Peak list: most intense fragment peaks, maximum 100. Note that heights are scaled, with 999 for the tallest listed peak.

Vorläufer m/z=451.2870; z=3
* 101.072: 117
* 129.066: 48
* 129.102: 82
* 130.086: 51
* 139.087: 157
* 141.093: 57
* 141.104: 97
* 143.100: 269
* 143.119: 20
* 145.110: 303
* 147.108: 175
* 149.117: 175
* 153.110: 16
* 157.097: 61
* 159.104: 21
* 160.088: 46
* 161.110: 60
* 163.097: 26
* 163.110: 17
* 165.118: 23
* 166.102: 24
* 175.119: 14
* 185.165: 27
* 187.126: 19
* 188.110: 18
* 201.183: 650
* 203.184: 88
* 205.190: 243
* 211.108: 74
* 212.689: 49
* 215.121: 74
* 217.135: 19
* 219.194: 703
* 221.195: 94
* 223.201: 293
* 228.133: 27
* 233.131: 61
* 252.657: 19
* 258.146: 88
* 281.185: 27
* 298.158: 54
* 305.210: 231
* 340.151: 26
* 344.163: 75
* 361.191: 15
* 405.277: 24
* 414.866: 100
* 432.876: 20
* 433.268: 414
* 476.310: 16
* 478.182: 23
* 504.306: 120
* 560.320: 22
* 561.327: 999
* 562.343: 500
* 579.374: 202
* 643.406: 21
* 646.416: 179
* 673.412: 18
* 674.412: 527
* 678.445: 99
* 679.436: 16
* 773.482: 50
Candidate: [+304.2054]-QAGLVQK[+304.2054] - 99%
Precursor mass error: -3.9 ppm
Matched intensity: 43%
Bond coverage: 5 of 6
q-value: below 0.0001
Observed mass: 1350.839 Da
Assigned peaks: 579.374 y2; 678.445 y3; 433.268 b1; 504.306 b2; 561.327 b3; 674.412 b4; 773.482 b5; 562.343 y2-NH3; 405.277 a1; 476.310 a2; 646.416 a4; 101.072 Q immonium; 305.210 whole tag

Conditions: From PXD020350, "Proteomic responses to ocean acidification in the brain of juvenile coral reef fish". The specimen is from Acanthochromis polyacanthus. The sample: material: whole brain; time: juvenile, 5 weeks old; extract: protein, tryptic peptides, SCX fractionated; mixed channels: control and elevated CO2 (short-term, long-term, inter-generational) for sensitive and tolerant parental phenotypes. Digest: trypsin. The instrument in this experiment was Q Exactive HF.